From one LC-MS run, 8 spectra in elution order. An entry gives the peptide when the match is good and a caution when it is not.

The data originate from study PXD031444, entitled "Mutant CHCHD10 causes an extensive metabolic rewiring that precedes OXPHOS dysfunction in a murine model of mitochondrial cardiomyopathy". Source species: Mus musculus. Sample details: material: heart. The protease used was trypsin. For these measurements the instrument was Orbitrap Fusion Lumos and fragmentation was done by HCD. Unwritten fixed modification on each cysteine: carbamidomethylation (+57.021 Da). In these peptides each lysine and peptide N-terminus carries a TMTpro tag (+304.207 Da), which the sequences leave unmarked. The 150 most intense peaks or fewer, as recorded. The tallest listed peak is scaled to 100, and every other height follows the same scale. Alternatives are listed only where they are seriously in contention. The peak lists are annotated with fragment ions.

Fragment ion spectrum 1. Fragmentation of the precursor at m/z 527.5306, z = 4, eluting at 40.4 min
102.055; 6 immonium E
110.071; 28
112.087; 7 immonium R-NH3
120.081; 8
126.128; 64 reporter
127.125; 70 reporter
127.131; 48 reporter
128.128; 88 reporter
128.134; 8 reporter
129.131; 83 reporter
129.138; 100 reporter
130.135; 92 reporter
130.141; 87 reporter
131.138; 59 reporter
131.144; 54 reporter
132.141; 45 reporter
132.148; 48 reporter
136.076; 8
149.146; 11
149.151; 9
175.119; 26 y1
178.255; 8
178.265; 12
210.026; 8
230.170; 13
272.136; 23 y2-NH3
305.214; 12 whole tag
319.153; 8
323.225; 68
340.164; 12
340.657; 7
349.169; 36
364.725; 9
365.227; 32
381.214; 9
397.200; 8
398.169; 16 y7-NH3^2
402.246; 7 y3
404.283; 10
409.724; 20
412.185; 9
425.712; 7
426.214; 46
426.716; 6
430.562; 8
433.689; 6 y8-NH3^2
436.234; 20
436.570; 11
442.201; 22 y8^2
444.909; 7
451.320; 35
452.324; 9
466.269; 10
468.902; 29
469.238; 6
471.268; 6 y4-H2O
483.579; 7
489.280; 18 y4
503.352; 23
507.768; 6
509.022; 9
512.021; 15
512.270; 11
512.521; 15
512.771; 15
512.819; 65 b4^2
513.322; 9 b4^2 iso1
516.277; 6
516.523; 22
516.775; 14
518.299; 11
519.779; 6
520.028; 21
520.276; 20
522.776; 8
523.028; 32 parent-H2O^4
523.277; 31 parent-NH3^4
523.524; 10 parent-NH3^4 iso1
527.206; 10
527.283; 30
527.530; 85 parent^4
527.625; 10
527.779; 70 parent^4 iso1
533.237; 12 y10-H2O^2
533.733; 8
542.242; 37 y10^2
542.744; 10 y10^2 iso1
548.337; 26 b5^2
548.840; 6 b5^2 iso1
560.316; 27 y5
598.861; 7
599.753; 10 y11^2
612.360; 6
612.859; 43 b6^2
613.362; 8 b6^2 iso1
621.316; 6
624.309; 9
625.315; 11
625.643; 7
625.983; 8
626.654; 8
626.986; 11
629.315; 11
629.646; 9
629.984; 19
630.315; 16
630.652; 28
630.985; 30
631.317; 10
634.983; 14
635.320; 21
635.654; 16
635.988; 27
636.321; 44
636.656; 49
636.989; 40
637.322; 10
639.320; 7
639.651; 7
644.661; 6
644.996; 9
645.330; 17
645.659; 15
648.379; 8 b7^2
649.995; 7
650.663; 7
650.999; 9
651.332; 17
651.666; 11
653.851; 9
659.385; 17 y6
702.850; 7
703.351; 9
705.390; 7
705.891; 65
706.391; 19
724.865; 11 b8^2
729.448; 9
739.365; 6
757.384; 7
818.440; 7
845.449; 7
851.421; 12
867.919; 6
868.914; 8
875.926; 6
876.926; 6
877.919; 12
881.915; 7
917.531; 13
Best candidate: KATDAEADVASLNR and a calcium ion in place of two protons (+37.947 Da), position not fixed by the fragments (0.90)

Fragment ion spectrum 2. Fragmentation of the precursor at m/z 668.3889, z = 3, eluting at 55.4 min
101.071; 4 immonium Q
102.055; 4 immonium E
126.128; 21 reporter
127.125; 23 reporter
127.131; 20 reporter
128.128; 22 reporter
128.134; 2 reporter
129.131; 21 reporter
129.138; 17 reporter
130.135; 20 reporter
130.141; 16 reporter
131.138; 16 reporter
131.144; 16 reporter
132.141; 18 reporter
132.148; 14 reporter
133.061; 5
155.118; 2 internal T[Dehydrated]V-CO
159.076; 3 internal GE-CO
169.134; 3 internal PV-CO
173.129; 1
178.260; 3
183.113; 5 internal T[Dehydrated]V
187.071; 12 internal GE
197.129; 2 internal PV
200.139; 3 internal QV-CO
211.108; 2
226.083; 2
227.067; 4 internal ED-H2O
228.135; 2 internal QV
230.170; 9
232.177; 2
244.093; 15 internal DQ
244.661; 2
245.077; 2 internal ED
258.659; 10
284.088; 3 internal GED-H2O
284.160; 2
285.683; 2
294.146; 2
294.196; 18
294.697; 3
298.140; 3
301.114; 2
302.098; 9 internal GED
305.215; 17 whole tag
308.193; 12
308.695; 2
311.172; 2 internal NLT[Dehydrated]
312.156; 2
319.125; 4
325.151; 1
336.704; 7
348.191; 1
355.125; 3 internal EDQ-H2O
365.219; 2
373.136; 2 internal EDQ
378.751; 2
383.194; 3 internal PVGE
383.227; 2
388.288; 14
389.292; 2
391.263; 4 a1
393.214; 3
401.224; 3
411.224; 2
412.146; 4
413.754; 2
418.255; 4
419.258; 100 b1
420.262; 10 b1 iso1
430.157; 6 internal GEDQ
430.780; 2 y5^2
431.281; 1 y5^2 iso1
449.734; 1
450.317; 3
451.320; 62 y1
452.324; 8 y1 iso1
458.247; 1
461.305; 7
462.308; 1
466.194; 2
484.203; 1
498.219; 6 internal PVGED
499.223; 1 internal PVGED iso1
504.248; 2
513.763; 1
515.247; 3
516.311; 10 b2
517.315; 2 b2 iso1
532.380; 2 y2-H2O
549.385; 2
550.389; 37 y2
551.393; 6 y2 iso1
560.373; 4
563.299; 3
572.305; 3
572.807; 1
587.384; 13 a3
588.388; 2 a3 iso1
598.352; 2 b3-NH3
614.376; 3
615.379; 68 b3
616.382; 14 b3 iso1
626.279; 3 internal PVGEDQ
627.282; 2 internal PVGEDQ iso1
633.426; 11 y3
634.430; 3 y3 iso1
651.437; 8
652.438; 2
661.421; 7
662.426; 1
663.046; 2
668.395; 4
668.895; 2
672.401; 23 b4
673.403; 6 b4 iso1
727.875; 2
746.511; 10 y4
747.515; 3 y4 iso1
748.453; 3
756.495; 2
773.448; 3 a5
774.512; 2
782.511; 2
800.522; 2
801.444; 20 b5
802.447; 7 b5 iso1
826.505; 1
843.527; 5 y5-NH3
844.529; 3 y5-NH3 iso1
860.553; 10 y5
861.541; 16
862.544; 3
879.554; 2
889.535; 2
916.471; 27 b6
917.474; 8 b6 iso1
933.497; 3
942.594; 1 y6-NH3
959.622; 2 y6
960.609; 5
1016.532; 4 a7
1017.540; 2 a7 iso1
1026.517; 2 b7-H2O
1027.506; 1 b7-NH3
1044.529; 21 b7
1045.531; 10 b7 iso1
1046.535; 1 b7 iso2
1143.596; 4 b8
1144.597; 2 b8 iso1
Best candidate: NPVGEDQVNLT[Dehydrated]VK (0.75)

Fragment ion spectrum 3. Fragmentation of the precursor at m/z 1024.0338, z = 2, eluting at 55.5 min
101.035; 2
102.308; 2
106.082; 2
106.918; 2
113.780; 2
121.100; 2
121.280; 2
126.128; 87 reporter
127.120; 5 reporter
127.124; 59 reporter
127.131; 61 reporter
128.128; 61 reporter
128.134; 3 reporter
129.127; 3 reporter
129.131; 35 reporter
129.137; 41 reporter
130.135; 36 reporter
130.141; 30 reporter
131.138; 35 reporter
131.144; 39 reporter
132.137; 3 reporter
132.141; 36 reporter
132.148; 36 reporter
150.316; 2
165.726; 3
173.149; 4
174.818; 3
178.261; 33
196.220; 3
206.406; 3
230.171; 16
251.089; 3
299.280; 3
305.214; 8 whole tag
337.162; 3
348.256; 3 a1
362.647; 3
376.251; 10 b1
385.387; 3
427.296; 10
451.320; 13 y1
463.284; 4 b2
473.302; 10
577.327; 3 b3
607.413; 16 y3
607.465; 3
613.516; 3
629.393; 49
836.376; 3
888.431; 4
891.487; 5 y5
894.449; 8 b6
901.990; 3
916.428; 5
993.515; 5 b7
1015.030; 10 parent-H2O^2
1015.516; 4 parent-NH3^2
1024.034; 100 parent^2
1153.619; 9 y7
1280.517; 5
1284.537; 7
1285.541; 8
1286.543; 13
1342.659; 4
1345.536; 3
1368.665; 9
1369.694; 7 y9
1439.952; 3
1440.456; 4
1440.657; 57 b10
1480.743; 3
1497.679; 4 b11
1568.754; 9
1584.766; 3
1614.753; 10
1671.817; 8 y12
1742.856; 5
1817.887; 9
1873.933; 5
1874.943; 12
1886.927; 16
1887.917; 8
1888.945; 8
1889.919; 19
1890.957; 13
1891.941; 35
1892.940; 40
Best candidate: ASNTSEVYFDGVK and a sodium ion in place of a proton (+21.982 Da), position not fixed by the fragments (0.90)
Source protein: Very long-chain specific acyl-CoA dehydrogenase, mitochondrial (Acadvl, P50544)

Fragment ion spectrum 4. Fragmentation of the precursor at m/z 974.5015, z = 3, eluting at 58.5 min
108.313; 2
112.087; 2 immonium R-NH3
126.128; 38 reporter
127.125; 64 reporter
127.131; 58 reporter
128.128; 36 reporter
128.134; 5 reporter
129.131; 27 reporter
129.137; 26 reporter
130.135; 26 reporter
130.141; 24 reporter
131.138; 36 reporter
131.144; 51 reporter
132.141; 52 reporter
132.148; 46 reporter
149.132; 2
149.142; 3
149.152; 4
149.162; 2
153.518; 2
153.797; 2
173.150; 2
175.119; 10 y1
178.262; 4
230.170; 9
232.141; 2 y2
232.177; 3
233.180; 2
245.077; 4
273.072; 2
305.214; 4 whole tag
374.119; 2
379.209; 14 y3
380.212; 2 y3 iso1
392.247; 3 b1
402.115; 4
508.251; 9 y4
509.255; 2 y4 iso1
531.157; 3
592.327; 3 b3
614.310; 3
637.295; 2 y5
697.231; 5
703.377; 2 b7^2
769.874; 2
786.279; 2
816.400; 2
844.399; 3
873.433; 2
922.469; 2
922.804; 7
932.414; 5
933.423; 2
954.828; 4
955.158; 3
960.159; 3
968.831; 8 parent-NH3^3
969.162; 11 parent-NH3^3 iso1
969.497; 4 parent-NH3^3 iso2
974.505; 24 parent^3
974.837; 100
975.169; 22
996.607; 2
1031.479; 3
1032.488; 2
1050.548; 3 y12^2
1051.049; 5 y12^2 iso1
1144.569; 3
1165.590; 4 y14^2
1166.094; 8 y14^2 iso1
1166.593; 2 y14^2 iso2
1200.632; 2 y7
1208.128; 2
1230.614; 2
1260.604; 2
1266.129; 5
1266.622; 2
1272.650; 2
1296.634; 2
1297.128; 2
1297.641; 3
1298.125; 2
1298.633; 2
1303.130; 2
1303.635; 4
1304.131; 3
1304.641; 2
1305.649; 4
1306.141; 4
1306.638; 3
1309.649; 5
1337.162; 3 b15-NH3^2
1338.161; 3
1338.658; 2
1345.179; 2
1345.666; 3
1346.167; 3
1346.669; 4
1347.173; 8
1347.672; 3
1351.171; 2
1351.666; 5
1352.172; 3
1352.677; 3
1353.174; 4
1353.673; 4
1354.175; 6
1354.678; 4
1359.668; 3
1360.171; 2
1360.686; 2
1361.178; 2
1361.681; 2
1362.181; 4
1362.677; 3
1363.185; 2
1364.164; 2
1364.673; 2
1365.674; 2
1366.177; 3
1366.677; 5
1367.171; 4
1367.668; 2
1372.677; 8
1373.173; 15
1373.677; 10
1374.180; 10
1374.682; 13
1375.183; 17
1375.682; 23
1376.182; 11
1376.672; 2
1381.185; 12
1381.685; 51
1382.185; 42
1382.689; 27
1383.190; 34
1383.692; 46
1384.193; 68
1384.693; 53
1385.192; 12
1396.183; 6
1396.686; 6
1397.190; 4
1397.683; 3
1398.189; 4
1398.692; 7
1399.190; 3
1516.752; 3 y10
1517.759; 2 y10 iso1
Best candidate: SAETEKEMANMKEEFGR with a sodium ion in place of a proton (+21.982 Da); the site is not settled (0.90)
Source protein: Myosin-6 (Myh6, Q02566)

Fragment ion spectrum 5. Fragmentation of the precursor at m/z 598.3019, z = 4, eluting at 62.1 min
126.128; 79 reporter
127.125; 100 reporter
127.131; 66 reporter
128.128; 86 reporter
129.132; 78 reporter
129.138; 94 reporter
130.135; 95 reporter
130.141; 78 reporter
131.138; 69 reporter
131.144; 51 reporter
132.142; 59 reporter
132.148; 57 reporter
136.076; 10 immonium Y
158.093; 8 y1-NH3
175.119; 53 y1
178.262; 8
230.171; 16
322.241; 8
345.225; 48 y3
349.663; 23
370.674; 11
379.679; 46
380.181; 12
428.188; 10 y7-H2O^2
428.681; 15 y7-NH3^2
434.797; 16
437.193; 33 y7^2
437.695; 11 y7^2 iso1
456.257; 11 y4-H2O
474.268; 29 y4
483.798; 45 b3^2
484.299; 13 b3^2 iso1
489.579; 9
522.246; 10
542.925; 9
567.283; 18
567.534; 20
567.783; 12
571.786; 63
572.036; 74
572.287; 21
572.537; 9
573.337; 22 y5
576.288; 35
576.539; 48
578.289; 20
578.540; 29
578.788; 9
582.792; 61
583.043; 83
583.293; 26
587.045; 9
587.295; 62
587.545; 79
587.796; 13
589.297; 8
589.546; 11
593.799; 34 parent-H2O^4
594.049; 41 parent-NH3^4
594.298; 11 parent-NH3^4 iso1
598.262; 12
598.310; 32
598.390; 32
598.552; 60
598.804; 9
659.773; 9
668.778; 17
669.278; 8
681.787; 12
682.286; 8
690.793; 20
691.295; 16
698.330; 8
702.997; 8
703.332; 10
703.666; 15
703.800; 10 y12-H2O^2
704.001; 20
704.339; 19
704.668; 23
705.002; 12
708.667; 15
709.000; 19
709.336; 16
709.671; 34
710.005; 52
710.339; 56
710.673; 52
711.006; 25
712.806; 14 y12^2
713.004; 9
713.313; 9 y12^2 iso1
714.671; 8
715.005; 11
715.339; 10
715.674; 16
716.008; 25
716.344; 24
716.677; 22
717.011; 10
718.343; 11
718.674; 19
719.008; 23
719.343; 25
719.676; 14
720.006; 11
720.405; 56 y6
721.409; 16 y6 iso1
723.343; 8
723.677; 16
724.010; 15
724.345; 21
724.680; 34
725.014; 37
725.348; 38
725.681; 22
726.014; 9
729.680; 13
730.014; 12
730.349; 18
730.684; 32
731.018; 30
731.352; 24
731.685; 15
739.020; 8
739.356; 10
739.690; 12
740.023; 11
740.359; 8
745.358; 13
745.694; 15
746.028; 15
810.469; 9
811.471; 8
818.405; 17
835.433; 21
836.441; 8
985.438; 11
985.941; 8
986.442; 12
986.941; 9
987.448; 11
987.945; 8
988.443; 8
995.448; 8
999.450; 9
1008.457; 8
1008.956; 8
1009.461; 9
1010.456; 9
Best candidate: NKDTGTYEDFVEGLR plus a calcium ion in place of two protons (+37.947 Da), site not determined (0.90)
Source protein: Myosin light chain 3 (Myl3, P09542)

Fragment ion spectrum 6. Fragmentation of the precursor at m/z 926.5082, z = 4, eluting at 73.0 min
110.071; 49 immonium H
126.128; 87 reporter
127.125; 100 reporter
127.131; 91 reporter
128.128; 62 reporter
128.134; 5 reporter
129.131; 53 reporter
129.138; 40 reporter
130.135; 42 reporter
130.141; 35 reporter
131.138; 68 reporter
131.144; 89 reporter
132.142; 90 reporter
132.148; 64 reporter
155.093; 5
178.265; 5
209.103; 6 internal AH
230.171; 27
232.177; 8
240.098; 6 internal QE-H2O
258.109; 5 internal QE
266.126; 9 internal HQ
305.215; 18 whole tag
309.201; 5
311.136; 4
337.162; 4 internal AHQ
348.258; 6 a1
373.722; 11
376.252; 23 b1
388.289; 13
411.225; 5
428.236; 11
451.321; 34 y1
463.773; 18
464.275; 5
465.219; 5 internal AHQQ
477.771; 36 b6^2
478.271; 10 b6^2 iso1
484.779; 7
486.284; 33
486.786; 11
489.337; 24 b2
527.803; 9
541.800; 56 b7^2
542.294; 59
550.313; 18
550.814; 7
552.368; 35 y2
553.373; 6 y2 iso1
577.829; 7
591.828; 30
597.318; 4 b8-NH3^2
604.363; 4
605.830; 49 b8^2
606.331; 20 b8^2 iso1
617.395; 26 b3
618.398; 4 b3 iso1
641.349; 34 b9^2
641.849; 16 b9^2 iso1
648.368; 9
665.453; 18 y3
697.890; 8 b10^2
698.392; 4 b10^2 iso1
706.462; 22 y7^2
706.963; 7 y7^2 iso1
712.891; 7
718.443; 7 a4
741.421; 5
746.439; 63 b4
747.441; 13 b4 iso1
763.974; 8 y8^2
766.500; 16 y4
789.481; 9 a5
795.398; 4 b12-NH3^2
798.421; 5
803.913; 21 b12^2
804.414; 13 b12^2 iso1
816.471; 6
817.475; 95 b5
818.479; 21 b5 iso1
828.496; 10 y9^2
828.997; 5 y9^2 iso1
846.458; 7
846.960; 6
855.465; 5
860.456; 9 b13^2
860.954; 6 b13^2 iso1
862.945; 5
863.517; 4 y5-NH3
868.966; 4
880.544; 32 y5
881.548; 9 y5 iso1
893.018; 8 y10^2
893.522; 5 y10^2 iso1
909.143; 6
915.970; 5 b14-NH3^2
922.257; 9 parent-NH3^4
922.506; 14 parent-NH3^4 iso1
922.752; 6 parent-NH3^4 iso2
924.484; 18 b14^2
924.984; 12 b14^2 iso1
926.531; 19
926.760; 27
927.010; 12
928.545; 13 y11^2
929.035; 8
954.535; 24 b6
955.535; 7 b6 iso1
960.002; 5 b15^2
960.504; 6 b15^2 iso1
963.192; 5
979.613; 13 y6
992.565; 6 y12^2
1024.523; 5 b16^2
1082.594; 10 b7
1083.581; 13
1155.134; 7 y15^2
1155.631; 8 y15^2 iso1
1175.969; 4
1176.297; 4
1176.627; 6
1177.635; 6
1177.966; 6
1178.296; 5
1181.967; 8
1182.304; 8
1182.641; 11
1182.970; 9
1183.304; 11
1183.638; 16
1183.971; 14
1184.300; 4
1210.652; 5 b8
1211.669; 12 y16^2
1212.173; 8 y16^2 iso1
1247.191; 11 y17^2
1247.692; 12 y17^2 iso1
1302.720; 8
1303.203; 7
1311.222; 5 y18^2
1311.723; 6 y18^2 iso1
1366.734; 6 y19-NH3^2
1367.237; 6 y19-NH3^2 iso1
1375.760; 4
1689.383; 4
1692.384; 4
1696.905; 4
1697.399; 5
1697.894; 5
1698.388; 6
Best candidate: ALQEAHQQALDD[Dehydrated]LQAEEDKVNTLTK (0.45) or ALQEAHQQALD[Dehydrated]DLQAEEDKVNTLTK (0.40)

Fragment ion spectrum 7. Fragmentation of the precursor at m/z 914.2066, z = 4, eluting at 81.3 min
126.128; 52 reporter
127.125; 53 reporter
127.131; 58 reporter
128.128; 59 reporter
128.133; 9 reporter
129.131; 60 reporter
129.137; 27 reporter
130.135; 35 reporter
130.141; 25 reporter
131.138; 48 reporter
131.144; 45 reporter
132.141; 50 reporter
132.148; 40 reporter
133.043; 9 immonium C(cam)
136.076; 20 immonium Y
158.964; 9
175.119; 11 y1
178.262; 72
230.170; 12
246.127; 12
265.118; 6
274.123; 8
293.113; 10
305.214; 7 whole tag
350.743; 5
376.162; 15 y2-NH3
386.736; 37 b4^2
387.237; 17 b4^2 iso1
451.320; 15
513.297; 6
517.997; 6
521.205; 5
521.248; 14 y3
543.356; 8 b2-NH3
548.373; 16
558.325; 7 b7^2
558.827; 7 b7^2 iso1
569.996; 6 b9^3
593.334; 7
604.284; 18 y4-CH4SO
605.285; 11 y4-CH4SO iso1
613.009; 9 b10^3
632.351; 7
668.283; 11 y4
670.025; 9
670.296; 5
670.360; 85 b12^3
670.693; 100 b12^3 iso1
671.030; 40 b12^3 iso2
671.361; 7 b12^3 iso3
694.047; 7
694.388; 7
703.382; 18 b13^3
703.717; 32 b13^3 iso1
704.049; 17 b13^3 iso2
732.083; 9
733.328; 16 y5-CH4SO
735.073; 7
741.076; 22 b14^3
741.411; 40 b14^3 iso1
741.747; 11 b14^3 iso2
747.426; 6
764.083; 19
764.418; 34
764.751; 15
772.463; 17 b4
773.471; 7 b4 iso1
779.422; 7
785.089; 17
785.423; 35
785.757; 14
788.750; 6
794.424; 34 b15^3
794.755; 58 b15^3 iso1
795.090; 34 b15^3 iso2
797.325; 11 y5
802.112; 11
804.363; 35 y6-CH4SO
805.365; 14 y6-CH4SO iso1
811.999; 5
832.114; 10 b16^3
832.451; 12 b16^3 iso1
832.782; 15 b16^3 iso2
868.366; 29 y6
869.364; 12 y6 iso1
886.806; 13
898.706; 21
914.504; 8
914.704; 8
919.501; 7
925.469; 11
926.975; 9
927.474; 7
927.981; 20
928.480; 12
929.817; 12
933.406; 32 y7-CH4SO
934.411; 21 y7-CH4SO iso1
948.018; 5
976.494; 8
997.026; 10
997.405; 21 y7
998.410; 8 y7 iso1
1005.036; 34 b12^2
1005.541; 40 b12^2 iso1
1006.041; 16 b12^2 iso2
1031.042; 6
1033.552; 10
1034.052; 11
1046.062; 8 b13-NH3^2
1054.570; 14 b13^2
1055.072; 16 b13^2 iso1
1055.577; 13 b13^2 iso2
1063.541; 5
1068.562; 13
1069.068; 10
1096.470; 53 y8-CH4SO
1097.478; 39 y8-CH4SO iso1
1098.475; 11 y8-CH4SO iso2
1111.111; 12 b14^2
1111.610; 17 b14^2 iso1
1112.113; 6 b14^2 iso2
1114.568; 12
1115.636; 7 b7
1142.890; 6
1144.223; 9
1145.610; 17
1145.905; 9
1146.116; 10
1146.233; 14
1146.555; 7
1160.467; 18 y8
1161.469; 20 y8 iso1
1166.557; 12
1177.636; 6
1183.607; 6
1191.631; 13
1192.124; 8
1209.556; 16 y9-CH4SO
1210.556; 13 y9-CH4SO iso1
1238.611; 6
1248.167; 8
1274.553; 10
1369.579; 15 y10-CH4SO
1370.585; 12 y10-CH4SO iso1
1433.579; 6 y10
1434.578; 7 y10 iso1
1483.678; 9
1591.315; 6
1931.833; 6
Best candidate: RVPDITECKEGDVLCIYEAEM[Oxidation]QW[Dioxidation]R (0.90)
Mass error: +4.2 ppm; Intensity explained: 71%; Backbone bonds with an ion: 15 of 23; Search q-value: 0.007; Source protein: NADH dehydrogenase [ubiquinone] 1 beta subcomplex subunit 10 (Ndufb10, Q9DCS9)

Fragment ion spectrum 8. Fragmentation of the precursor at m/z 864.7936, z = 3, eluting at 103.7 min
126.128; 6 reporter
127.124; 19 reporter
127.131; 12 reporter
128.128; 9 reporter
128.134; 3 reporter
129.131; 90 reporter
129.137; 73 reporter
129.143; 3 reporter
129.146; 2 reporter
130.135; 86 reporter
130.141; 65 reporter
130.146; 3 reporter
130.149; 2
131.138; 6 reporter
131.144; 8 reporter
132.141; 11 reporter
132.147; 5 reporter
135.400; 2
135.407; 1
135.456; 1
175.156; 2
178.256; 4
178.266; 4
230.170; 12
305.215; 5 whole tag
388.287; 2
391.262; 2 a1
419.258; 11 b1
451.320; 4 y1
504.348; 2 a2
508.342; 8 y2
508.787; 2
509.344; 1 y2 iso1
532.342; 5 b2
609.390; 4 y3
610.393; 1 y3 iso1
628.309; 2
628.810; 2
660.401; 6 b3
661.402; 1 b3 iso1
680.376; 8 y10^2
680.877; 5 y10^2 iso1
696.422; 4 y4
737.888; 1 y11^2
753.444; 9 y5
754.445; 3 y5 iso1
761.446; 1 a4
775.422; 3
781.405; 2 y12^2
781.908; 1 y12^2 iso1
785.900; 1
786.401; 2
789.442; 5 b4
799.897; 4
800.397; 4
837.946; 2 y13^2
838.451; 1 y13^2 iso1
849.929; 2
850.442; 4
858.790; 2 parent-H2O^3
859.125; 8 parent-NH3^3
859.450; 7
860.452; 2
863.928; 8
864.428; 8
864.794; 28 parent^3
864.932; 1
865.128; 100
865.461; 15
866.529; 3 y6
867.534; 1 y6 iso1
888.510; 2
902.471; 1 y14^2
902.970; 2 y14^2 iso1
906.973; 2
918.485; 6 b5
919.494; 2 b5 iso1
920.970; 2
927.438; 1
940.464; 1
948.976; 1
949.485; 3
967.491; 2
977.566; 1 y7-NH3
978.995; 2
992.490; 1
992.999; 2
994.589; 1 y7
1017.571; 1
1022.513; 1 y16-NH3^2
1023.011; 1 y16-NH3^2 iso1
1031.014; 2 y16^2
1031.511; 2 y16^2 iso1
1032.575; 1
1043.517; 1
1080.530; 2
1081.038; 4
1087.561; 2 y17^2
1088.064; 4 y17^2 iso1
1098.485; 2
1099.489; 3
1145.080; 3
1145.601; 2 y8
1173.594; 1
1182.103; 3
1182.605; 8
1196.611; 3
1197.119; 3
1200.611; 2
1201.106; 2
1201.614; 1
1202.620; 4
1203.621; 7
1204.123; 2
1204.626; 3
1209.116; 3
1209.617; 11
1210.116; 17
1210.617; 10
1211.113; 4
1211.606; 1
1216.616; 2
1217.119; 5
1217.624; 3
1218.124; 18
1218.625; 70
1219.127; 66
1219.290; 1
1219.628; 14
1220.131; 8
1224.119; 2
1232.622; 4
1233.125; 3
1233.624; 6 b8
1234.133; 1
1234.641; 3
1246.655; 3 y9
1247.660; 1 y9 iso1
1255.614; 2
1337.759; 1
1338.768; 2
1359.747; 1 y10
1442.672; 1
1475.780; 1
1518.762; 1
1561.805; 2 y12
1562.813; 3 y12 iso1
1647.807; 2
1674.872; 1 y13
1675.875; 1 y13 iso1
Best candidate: NLQEEISDLTEQLGSTGK + a sodium ion in place of a proton (+21.982 Da) (site open) (0.90)
Source protein: Myosin-7 (Myh7, Q91Z83)